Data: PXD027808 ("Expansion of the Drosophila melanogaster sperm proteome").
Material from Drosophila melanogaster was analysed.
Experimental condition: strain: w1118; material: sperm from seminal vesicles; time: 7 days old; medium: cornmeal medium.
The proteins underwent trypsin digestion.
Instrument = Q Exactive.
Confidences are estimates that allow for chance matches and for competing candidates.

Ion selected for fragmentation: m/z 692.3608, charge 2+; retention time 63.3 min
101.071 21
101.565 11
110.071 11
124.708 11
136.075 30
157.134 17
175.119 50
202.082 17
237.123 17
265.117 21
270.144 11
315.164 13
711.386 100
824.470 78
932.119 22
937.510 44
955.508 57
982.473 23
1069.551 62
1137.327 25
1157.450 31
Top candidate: NSLNMLTNALHR
Conf.: 99%
Lower-ranked matches: none found
Calculated monoisotopic mass: 1382.7089 Da; Error: -1.3 ppm; Intensity explained: 58%; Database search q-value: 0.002; Precursor neutral mass: 1382.707 Da; Order not fixed by the main ion series: N1-S2, T7-H11
Marked peaks:
y1 +R	175.119
y6	711.386
y7 +L	824.470
y8 +M	955.508
y9 +N	1069.551
b2 +NS	202.082
b3 +L	315.164
H immonium	110.071